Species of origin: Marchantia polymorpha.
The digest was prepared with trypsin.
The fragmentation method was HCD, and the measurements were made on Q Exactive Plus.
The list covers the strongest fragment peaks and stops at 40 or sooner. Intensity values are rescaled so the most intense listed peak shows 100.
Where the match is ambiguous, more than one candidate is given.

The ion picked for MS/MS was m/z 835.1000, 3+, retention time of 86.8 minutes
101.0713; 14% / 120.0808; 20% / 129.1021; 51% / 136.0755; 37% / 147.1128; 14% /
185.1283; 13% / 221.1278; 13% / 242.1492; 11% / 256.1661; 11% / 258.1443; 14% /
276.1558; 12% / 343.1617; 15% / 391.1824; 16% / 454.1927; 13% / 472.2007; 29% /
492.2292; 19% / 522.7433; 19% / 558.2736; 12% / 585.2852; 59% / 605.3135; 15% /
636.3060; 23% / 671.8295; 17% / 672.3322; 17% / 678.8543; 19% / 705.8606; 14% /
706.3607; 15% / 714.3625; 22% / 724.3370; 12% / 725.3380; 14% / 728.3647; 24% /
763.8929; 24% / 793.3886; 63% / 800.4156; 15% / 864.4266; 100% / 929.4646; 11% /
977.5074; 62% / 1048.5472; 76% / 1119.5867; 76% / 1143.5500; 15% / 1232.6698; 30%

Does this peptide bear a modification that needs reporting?
Yes. Present: acetylation on the N-terminus.

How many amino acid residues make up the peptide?
Residues: 23.

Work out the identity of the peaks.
{"y8": 864.4266, "y10": 1048.5472, "y11": 1119.5867, "y7": 793.3886, "y9": 977.5074, "b5": 585.2852, "y1-H2O": 129.1021, "y12": 1232.6698, "b4": 472.2007, "b14^2": 763.8929, "b13^2": 728.3647, "b11^2": 636.3060, "y4": 492.2292, "b9^2": 522.7433, "y3": 391.1824, "y6": 706.3607, "b7": 800.4156, "y5": 605.3135, "b10": 1143.5500, "b3": 343.1617, "y2-H2O": 258.1443, "imm. Q": 101.0713, "y1": 147.1128, "int(LA)": 185.1283, "b4-H2O": 454.1927, "y2": 276.1558, "b8": 929.4646, "int(QL)": 242.1492, "int(LAA)": 256.1661}

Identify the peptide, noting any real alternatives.
(ac)-GDKEISKEDVQLAALASTITDEK
Chance of being right: 0.99

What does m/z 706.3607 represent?
The peak at m/z 706.3607 belongs to y6, i.e. the last 6 residues (TITDEK), charge 1+.

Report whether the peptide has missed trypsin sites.
Missed sites: 2, after K3 and K7.